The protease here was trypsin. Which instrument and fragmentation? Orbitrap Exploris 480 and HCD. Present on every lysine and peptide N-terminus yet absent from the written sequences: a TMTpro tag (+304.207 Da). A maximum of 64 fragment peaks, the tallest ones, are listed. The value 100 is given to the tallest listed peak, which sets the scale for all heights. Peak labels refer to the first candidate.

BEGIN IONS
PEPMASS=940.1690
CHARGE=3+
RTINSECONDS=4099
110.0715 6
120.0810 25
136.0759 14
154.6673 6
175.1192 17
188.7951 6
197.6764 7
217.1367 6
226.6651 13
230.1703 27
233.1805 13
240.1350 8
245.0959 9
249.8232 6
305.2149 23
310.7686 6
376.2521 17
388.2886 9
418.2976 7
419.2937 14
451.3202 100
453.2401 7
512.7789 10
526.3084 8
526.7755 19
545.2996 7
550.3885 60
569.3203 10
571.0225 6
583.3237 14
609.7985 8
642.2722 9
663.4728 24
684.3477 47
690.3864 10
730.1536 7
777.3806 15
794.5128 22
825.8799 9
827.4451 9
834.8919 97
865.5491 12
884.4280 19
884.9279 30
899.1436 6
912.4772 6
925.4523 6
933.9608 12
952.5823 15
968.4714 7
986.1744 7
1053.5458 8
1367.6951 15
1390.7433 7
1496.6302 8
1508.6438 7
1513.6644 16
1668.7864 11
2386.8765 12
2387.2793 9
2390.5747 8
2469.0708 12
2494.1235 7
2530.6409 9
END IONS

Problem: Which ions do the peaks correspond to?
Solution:
451.32: y_1
550.39: y_2
663.47: y_3
794.51: y_4
865.55: y_5
952.58: y_6
827.45: y_13^2
690.39: b_3
453.24: b_6^2
526.78: b_7^2
583.32: b_8^2
1367.70: b_10
684.35: b_10^2
777.38: b_12^2
1668.79: b_13
834.89: b_13^2
884.43: b_14^2
933.96: b_15^2
825.88: b_13-18^2
925.45: b_15-17^2
968.47: b_16-18^2
120.08: imm. F
305.21: whole tag
884.93: b_14^2 M+1

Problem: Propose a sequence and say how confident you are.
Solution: NRDGGTFISDADDVVSAMIVK, very high

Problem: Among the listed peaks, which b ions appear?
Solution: b3, b6, b7, b8, b10, b12, b13, b14 and b15.

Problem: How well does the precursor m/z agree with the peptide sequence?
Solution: Referenced to the computed m/z of 940.1682, the error is +0.8 ppm.

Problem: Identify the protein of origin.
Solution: Protein IWS1 homolog (IWS1, Q96ST2), residues 546 to 566.

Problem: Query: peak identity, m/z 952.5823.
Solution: The m/z 952.5823 peak is y_6, meaning the last 6 residues (SAMIVK), charge 1+.